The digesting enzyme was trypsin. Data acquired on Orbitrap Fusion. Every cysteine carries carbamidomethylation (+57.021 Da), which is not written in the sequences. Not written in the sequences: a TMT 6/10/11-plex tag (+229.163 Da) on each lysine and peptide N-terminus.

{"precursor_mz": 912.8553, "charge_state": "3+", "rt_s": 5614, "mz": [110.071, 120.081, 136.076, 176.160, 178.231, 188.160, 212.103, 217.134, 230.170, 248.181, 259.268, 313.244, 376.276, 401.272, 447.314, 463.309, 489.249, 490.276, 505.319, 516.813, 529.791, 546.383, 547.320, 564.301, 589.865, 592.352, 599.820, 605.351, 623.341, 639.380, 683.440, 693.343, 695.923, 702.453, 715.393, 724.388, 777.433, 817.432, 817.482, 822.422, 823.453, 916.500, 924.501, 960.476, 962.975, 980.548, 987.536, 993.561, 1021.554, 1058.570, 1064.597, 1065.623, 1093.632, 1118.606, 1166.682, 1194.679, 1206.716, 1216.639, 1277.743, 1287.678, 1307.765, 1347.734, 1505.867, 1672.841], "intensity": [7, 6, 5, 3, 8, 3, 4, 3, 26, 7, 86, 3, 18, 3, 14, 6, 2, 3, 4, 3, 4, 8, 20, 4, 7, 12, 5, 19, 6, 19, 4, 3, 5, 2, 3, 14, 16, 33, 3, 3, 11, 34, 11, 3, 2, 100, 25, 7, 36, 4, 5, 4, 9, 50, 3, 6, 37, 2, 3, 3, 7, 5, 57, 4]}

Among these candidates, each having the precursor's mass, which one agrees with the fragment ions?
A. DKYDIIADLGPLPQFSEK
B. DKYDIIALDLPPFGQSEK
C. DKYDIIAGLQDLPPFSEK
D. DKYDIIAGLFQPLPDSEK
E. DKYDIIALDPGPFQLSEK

B. Matches (b and y ions) = 11 for A, 16 for B, 10 for C, 10 for D and 12 for E.

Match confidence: almost certain, 99%
Annotated peaks: imm. F = 120.081; imm. Y = 136.076; intact tag = 230.170; y(1) = 376.276; y(2) = 505.319; b(5)^2+ = 547.320; y(3) = 592.352; b(7)^2+ = 639.380; b(8)^2+ = 695.923; b(2) = 702.453; y(5) = 777.433; y(6) = 924.501; b(4) = 980.548; y(7) = 1021.554; b(15)-17^2+ = 1064.597; b(5) = 1093.632; y(8) = 1118.606; b(6) = 1206.716; b(7) = 1277.743; b(9) = 1505.867
Likely interfering peptide: FLDPDVAASAAAENAAGLVTCSK/3 at m/z 912.82, with y(2) = 463.309; b(3) = 605.351; y(3) = 623.341; y(4) = 724.388; b(5) = 817.432; y(5) = 823.453; b(6) = 916.500; b(7) = 987.536; y(7) = 993.561; b(8) = 1058.570; b(10) = 1216.639; b(11) = 1287.678; b(15) = 1672.841